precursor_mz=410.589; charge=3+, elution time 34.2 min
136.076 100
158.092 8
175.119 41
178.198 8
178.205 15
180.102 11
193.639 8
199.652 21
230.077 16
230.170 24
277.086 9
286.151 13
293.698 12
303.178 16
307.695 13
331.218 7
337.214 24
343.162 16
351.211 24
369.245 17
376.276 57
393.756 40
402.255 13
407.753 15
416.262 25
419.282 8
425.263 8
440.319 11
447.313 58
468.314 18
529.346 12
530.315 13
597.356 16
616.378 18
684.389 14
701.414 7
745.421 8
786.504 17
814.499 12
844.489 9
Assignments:
175.119: y1 +R
303.178: y2 +Q
416.262: y3 +I
529.346: y4 +L
616.378: y5 +S
745.421: y6 +E
844.489: y7 +V
193.639: b1^2 +[TMT6plex]-R
307.695: b3^2 +VE
701.414: b4 +S
351.211: b4^2
814.499: b5 +L
407.753: b5^2
158.092: y1-NH3
286.151: y2-NH3
468.314: b2-NH3
597.356: b3-NH3
684.389: b4-NH3
786.504: a5
230.170: intact tag
Sequence: [TMT6plex]-RVESLIQR (99%)
Formula: C50[13C]4H97N16[15N]O15 | Explained intensity: 41% | Protein: Peroxisomal acyl-coenzyme A oxidase 2 (Acox2, Q9QXD1) | Residues: 52-59 | Measured neutral mass: 1228.745 Da | Order not fixed by the main ion series: none

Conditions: Biological source: Mus musculus. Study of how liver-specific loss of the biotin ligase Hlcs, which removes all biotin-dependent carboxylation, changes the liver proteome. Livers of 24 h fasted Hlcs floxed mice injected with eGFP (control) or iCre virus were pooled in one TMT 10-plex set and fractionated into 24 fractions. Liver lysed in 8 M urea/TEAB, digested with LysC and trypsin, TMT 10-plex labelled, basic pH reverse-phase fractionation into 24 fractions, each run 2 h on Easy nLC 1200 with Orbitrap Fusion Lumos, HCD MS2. The sample: run type: fraction series; material: liver; genotype: Hlcs floxed; time: 24 h fasted; tmt mix: eGFP-injected control and iCre-injected Hlcs liver knockout; fraction: 3. The digestion used trypsin. These are HCD spectra acquired on Orbitrap Fusion Lumos.